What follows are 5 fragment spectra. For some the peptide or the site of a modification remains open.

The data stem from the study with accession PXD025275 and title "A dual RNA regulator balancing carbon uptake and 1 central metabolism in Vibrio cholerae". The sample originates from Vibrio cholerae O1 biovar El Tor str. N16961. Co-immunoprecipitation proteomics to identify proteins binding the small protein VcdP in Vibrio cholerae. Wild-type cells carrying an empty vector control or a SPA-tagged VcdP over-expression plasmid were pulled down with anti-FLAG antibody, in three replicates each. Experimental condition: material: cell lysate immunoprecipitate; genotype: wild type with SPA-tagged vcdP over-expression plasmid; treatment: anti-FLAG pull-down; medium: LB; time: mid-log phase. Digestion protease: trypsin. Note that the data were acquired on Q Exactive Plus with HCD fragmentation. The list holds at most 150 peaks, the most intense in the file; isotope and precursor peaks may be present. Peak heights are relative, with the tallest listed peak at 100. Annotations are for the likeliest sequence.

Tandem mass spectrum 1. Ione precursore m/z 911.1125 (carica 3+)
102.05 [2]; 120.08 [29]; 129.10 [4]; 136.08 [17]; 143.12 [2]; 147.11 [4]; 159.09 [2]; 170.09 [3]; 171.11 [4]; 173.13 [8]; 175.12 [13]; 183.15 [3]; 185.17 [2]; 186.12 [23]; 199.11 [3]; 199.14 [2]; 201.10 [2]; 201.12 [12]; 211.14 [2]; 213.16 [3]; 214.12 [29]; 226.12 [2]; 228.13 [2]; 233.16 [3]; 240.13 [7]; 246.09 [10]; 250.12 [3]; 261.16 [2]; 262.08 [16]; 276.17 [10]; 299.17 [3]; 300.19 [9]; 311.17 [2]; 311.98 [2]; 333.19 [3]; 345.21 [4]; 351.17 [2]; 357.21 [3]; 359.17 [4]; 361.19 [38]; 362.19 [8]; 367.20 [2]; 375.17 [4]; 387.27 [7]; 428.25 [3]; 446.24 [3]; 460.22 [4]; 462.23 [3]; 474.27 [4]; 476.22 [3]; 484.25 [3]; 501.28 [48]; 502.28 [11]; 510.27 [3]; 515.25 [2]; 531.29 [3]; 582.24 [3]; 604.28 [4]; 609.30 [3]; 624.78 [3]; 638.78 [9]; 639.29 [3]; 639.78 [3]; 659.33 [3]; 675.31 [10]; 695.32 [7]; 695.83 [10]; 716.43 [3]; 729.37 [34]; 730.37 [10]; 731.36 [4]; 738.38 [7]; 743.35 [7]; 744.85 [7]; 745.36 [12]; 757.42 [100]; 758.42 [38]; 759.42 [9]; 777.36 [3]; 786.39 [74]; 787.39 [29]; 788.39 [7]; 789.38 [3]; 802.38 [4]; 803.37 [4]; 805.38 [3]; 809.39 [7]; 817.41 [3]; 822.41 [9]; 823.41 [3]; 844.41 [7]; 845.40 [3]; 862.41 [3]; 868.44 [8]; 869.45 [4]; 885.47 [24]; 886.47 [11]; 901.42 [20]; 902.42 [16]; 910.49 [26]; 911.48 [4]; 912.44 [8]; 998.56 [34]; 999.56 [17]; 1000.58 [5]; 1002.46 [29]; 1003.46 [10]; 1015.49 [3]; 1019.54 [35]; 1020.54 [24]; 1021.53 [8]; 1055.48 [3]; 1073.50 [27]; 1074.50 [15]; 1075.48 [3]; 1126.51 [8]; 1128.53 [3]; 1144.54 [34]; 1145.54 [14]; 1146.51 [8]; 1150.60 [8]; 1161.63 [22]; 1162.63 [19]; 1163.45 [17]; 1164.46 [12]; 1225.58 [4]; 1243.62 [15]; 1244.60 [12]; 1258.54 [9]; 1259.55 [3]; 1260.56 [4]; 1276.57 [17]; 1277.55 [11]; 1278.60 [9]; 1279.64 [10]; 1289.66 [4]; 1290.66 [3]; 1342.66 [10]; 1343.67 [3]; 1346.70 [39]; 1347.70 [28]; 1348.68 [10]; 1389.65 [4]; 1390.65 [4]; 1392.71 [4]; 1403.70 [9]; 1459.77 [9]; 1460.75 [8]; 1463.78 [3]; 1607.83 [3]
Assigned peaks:
  175.12 y1 +R
  276.17 y2 +T
  501.28 y4 +PQ
  729.37 y6 +PM
  786.39 y7 +G
  901.42 y8 +D
  1002.46 y9 +T
  1073.50 y10 +A
  1144.54 y11 +A
  1243.62 y12 +V
  1342.66 y13 +V
  262.08 b2 +NM[Oxidation]
  375.17 b3 +I
  476.22 b4 +T
  604.28 b6 +GA
  675.31 b7 +A
  803.37 b8 +Q
  1276.57 b13
  1389.65 b14 +L
  484.25 y4-NH3
  1055.48 y10-H2O
  1126.51 y11-H2O
  1607.83 y16-H2O
  311.17 b3-CH4SO
  1258.54 b13-H2O
  228.13 internal GGI
  502.28 y4 isotope
  730.37 y6 isotope
  787.39 y7 isotope
  788.39 y7 2nd isotope
  902.42 y8 isotope
  1003.46 y9 isotope
  1074.50 y10 isotope
  1145.54 y11 isotope
  1259.55 b13-H2O isotope
  1260.56 b13-H2O 2nd isotope
  1343.67 y13 isotope
  1390.65 b14 isotope
ID: NM[Oxidation]ITGAAQMDGGILVVAATDGPMPQTR, almost certain, 99%
Order not shown by the fragments: N1-M2, G5-A6, M9-I13, P22-M23, P24-Q25

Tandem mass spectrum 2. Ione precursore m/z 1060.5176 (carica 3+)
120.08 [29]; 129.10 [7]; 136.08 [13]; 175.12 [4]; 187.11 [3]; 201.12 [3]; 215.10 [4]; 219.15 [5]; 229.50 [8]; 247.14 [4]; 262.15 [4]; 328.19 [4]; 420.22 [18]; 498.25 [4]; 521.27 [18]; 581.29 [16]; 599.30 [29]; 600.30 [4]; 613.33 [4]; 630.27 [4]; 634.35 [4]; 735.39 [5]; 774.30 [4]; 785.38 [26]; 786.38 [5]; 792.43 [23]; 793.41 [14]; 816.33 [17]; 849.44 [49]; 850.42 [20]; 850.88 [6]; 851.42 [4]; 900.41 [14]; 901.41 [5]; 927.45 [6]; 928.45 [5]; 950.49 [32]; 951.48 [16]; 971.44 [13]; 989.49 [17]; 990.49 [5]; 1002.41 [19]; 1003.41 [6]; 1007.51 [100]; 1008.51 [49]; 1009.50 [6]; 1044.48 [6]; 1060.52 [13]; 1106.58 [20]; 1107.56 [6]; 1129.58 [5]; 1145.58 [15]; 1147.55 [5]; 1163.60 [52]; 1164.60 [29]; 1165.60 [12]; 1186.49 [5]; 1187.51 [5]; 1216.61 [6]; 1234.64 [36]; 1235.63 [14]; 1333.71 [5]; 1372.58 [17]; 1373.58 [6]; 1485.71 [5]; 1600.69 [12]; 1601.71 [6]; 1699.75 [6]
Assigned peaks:
  175.12 y1 +R
  262.15 y2 +S
  420.22 y4 +GT
  521.27 y5 +T
  634.35 y6 +L
  735.39 y7 +T
  792.43 y8 +G
  849.44 y9 +G
  950.49 y10 +T
  1007.51 y11 +G
  1106.58 y12 +V
  1163.60 y13 +G
  1234.64 y14 +A
  1333.71 y15 +V
  599.30 b6
  785.38 b7 +W
  900.41 b8 +D
  971.44 b9 +A
  1187.51 b11 +TD
  1372.58 b13 +GQ
  1485.71 b14 +I
  1600.69 b15 +D
  1699.75 b16 +V
  989.49 y11-H2O
  1145.58 y13-H2O
  1216.61 y14-H2O
  581.29 b6-H2O
  1060.52 parent^3+
  187.11 internal DV-CO
  215.10 internal DV
  219.15 internal VF-CO
  247.14 internal VF
  328.19 internal IDV
  120.08 imm F
  786.38 b7 isotope
  901.41 b8 isotope
  990.49 y11-H2O isotope
  1008.51 y11 isotope
  1164.60 y13 isotope
  1165.60 y13 2nd isotope
  1373.58 b13 isotope
ID: TTGPEIWDATDGQIDVFVAGVGTGGTLTGTSR, almost certain, 99%
Order not shown by the fragments: T1-I6, T10-D11, G12-Q13, G29-T30

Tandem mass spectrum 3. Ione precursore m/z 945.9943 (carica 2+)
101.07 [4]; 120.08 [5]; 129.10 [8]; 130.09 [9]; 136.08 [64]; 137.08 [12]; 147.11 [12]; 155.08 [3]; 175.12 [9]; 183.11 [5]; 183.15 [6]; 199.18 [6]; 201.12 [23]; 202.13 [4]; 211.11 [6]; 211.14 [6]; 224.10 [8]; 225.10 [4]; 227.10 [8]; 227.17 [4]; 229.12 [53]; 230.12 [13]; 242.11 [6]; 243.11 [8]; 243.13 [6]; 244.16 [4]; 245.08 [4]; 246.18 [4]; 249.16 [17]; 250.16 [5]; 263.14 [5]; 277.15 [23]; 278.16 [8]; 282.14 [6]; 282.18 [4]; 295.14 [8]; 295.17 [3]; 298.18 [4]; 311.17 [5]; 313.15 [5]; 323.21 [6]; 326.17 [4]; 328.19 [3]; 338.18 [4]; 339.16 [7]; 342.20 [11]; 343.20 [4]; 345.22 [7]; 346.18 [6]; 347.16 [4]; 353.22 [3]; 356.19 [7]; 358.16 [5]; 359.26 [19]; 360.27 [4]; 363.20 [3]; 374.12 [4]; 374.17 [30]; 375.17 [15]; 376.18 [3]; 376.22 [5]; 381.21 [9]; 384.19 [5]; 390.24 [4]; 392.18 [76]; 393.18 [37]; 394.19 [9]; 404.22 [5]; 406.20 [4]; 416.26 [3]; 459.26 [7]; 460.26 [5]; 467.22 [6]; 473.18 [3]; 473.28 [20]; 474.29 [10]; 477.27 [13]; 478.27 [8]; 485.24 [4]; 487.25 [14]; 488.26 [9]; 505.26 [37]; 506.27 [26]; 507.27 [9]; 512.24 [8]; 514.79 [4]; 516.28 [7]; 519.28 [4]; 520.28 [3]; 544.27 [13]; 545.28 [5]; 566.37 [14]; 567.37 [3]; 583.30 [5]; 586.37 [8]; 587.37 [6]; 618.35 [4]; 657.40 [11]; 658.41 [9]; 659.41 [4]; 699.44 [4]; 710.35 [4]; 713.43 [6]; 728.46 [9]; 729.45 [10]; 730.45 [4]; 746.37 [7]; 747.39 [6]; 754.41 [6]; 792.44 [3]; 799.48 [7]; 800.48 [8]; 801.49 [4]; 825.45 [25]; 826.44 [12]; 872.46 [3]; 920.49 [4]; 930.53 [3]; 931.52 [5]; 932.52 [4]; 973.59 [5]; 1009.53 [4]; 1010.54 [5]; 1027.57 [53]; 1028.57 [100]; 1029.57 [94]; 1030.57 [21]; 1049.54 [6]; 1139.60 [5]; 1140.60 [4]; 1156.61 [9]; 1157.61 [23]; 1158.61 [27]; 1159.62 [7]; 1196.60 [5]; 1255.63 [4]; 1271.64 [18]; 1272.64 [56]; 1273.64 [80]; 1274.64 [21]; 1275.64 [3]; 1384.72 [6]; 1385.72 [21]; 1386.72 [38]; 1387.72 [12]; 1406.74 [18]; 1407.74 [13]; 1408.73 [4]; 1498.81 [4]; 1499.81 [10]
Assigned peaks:
  175.12 y1 +R
  516.28 y4 +NNL
  792.44 y6 +YI
  920.49 y7 +Q
  1049.54 y8 +E
  1196.60 y9 +F
  1406.74 y11 +PL
  243.11 b2 +QN
  356.19 b3 +L
  485.24 b4 +E
  225.10 b2-H2O
  338.18 b3-H2O
  339.16 b3-NH3
  467.22 b4-H2O
  101.07 a1
  120.08 imm F
  136.08 imm Y
  137.08 imm Y isotope
  1407.74 y11 isotope
ID: QNLEPLFEQYINNLR, more likely than not, 65%

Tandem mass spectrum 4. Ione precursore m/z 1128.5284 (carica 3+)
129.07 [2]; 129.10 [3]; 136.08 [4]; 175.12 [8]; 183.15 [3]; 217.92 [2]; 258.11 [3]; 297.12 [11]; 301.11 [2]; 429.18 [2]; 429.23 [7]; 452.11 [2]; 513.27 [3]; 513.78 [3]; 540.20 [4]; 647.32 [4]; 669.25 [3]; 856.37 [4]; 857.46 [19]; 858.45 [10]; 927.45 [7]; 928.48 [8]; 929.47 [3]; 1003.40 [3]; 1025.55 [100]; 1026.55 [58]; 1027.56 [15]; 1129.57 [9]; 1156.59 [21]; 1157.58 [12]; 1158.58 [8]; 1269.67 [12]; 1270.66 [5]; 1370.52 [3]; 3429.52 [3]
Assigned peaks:
  175.12 y1 +R
  647.32 y5
  857.46 y7 +PI
  429.23 y7^2+
  928.48 y8 +A
  1025.55 y9 +P
  513.27 y9^2+
  1156.59 y10 +M
  1269.67 y11 +L
  258.11 b2 +EQ
  856.37 b9
  1003.40 b10 +M[Oxidation]
  297.12 b3-H2O
  540.20 b6-H2O
  669.25 b7-NH3
  129.07 internal GA
  301.11 internal GDQ
  136.08 imm Y
  1026.55 y9 isotope
  1027.56 y9 2nd isotope
  1157.58 y10 isotope
  1158.58 y10 2nd isotope
ID: EQGAGDQGIM[Oxidation]FGYATNETEVLMPAPITYAHR, highly likely, 90%
Order not shown by the fragments: E1-Q2, G3-I9, F11-V20, P25-I26, T27-H30

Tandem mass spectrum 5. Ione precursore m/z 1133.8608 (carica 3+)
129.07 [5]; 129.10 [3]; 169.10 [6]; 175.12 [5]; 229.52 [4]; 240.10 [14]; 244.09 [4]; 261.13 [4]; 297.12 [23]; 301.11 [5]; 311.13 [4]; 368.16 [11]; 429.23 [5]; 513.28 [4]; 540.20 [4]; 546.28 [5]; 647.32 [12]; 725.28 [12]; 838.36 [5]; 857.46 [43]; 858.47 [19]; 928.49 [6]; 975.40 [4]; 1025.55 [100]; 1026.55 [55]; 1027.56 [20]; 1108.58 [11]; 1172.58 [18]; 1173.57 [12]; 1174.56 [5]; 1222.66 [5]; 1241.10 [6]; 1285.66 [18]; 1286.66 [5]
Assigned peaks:
  175.12 y1 +R
  546.28 y4 +YAH
  647.32 y5 +T
  857.46 y7 +PI
  429.23 y7^2+
  928.49 y8 +A
  1025.55 y9 +P
  513.28 y9^2+
  1172.58 y10 +M[Oxidation]
  1285.66 y11 +L
  1108.58 y10-CH4SO
  240.10 b2-H2O
  297.12 b3-H2O
  368.16 b4-H2O
  540.20 b6-H2O
  725.28 b8-H2O
  838.36 b9-H2O
  129.07 internal GA
  169.10 internal PA
  244.09 internal DQ
  261.13 internal IM[Oxidation]
  301.11 internal GDQ
  858.47 y7 isotope
  1026.55 y9 isotope
  1027.56 y9 2nd isotope
  1173.57 y10 isotope
  1286.66 y11 isotope
ID: EQGAGDQGIM[Oxidation]FGYATNETEVLM[Oxidation]PAPITYAHR, highly likely, 90%
Order not shown by the fragments: E1-V20, P25-I26, Y28-H30